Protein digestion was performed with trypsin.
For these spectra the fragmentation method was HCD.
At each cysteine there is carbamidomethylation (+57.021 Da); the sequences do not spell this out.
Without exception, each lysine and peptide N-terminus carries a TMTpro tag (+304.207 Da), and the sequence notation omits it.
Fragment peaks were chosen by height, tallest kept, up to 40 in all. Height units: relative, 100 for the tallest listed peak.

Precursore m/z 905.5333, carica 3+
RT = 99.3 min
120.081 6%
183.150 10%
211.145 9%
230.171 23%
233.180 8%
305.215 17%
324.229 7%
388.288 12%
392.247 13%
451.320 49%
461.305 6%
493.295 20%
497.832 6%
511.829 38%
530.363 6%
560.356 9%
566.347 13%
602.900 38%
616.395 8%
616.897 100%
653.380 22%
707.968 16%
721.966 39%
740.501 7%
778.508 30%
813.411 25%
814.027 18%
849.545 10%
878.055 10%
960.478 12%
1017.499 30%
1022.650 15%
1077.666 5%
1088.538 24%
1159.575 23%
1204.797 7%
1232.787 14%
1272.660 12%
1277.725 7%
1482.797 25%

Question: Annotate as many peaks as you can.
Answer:
| m/z | ion |
|---|---|
| 120.081 | imm(F) |
| 183.150 | internal-PI-CO |
| 211.145 | internal-PI |
| 305.215 | tag ion |
| 324.229 | internal-IPI |
| 392.247 | b1 |
| 451.320 | y1 |
| 493.295 | b2 |
| 511.829 | b4(2+) |
| 530.363 | internal-PK |
| 560.356 | b5(2+) |
| 566.347 | y2 |
| 616.897 | b6(2+) |
| 653.380 | y3 |
| 721.966 | b8(2+) |
| 740.501 | internal-PKPI |
| 778.508 | b9(2+) |
| 813.411 | y4 |
| 814.027 | b10(2+) |
| 849.545 | b11(2+) |
| 878.055 | b12(2+) |
| 960.478 | y5 |
| 1017.499 | y6 |
| 1022.650 | b4 |
| 1088.538 | y7 |
| 1159.575 | y8 |
| 1204.797 | a6 |
| 1232.787 | b6 |
| 1272.660 | y9 |
| 1482.797 | y11 |

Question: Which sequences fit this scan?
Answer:
1) STPKPIPILAAGFCSDK	confident

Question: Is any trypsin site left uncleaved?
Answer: Zero.

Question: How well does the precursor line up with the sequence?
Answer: Against the calculated m/z of 905.5292, the error is +4.5 ppm.

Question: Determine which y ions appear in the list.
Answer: y1, y2, y3, y4, y5, y6, y7, y8, y9 and y11.